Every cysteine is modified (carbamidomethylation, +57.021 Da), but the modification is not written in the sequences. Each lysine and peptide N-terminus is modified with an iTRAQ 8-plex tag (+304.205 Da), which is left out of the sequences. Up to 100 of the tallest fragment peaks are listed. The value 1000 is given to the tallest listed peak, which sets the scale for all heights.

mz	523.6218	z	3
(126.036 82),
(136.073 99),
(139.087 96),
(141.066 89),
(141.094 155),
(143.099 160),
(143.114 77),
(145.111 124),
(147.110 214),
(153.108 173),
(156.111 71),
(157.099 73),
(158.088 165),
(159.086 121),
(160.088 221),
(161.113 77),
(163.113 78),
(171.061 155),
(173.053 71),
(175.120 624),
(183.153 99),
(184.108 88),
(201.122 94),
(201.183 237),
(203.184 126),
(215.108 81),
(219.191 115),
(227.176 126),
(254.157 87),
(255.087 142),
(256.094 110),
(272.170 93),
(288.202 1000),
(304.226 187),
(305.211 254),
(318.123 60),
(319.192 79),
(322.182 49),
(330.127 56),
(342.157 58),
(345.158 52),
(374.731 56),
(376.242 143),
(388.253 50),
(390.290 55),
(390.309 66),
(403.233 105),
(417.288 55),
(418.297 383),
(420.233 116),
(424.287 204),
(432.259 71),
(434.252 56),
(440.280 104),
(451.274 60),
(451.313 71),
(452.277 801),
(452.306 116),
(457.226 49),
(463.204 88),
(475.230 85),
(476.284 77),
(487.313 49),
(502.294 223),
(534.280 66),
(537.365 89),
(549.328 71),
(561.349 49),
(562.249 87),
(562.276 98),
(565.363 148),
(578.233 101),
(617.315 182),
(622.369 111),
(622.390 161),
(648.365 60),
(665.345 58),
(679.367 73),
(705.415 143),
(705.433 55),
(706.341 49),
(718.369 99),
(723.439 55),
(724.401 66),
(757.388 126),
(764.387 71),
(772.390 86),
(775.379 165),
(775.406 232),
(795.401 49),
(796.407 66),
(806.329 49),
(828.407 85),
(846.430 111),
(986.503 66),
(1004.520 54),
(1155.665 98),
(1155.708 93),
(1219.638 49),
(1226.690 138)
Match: FLGTAGTDVDLR, probability 99%
Error: -4.9 ppm
Measured neutral mass: 1567.844 Da
Stretches of unproven order: none
Assignments: 175.120 y1+; 288.202 y2+; 403.233 y3+; 502.294 y4+; 617.315 y5+; 718.369 y6+; 775.406 y7+; 846.430 y8+; 1004.520 y10+; 452.277 b1+; 565.363 b2+; 622.390 b3+; 723.439 b4+; 757.388 y7-H2O+; 828.407 y8-H2O+; 986.503 y10-H2O+; 705.415 b4-H2O+; 424.287 a1+; 537.365 a2+; 330.127 internal DVD; 305.211 tag ion

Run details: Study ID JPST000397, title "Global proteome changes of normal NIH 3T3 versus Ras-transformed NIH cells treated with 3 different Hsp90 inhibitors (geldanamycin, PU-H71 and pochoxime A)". Sampled organism(s): Mus musculus. Experimental condition: material: cultured fibroblast cells; time: 24 h treatment; medium: DMEM with 10% fetal bovine serum; mixed in run: normal NIH-3T3 and Ras-transformed NIH-3T3 cells treated with vehicle (DMSO), geldanamycin, PU-H71 or pochoxime A. Proteins were cut into peptides with trypsin. Instrument of acquisition: TripleTOF 5600.